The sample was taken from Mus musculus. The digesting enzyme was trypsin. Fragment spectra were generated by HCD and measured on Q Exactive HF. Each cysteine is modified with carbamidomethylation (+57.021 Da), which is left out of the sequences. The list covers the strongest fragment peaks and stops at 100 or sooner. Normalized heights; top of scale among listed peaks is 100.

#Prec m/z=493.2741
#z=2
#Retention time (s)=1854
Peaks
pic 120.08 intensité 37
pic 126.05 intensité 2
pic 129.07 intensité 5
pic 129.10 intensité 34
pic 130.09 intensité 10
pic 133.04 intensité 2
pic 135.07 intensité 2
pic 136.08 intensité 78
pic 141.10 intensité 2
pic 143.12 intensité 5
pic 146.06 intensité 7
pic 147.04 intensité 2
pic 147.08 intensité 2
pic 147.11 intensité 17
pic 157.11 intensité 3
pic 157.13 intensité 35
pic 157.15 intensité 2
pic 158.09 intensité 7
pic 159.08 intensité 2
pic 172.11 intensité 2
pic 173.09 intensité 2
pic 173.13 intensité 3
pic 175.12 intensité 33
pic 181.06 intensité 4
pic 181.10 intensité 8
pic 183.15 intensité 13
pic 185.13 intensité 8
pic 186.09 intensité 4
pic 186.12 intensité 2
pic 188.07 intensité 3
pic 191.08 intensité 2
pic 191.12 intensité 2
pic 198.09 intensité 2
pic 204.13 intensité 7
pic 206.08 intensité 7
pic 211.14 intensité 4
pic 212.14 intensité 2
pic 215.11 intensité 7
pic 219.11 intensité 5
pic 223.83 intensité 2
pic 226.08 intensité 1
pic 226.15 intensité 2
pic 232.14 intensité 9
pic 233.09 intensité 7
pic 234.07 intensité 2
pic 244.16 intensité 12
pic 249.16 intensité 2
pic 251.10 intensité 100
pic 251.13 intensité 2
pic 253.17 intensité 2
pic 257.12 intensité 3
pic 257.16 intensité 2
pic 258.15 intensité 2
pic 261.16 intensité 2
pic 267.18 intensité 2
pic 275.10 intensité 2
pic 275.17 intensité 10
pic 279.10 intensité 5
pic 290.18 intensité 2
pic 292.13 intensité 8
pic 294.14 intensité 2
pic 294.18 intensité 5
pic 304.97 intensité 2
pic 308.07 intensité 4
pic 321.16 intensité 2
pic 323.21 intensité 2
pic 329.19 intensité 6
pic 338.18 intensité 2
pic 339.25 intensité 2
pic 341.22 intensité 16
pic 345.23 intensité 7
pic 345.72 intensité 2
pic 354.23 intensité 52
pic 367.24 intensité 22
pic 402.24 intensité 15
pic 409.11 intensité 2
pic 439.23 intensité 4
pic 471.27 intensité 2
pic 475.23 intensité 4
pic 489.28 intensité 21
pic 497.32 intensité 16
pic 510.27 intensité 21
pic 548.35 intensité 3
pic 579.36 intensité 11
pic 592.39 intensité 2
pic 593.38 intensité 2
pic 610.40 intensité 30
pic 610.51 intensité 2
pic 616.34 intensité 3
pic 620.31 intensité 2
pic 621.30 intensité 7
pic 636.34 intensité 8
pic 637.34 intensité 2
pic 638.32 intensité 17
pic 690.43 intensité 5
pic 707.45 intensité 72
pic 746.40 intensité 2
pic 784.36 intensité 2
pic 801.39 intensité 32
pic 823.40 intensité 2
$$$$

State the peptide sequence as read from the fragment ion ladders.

The precursor appears at m/z 493.2741 with charge 2+; its neutral mass is 984.534 Da.

In the y series, reading runs from the C-terminus and begins at water plus a proton (19.018):
y1 147.11: +128.09 = K
y2 244.16: +97.05 = P
y3 341.22: +97.06 = P
y4 497.32: +156.10 = R
y5 610.40: +113.08 = L/I
y6 707.45: +97.05 = P
Step from the last y ion to MH+: 278.09 = a gap, perhaps D + Y, or F + M, or M + M(+15.99)

Sequence with mass gaps: <278.09>PLRPPK. L = Leu or Ile.

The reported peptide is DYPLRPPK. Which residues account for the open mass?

DY accounts for the 278.09 gap (calc. 278.090).
Its calculated mass is 984.539 Da, and the precursor gives 984.534.

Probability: 99%
Interpreted peaks:
- y_1-H2O, 129.10
- y_1-NH3, 130.09
- Imm-Y, 136.08
- y_1, 147.11
- int(PL-CO), 183.15
- int(PL), 211.14
- y_2-H2O, 226.15
- y_2, 244.16
- y_4++, 249.16
- a_2, 251.10
- b_2, 279.10
- y_3-H2O, 323.21
- y_3, 341.22
- y_6-NH3++, 345.72
- y_6++, 354.23
- int(PLR), 367.24
- y_4, 497.32
- y_5, 610.40
- y_6-NH3, 690.43
- y_6, 707.45